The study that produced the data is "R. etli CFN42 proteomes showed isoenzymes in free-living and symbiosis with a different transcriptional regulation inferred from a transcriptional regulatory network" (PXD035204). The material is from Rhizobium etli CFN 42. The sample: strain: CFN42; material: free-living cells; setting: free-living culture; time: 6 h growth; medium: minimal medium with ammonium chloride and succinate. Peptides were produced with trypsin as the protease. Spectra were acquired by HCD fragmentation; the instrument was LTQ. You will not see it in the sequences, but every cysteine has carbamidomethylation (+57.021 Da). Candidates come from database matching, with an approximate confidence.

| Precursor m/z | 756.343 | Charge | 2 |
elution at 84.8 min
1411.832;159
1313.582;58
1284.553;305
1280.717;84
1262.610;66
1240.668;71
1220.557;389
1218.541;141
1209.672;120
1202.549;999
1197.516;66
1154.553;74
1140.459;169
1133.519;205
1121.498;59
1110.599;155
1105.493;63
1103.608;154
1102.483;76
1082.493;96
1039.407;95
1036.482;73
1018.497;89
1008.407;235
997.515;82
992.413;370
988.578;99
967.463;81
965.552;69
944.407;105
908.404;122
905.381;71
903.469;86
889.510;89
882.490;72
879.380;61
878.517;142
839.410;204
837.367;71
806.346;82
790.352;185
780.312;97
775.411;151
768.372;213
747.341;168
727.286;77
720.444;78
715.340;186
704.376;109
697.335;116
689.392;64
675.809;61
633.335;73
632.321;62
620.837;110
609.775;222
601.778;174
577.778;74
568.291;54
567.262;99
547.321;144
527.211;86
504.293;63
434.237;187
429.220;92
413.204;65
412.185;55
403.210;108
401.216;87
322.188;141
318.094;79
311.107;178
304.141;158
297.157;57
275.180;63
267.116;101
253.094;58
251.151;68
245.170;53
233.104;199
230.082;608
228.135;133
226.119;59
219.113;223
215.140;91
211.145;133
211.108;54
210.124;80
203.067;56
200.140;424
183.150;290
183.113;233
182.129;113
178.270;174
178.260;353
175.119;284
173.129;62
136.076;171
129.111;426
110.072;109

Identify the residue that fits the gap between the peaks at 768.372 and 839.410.
The two peaks differ by 71.038; this matches alanine (A), residue mass 71.037.

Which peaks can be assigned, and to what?
175.119 is y1 | 200.140 is a2 | 210.124 is b2-H2O | 211.108 is b2-NH3 | 228.135 is b2 | 297.157 is b3-H2O | 322.188 is y2 | 412.185 is b4-H2O | 504.293 is y4-CH4SO | 527.211 is b5-H2O | 568.291 is y4 | 633.335 is y5-CH4SO | 697.335 is y5 | 704.376 is y6-CH4SO | 727.286 is b7-NH3 | 747.341 is precursor-H2O^2+ | 768.372 is y6 | 775.411 is y7-CH4SO | 839.410 is y7 | 903.469 is y8-CH4SO | 967.463 is y8 | 1018.497 is y9-CH4SO | 1082.493 is y9 | 1133.519 is y10-CH4SO | 1197.516 is y10 | 1220.557 is y11-CH4SO | 1284.553 is y11

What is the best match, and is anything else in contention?
QVSDDQAAEM(+15.99)VFR
Certainty: 99%

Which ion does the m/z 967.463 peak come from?
m/z 967.463 is labelled y8, which refers to the last 8 residues (QAAEMVFR), charge 1+.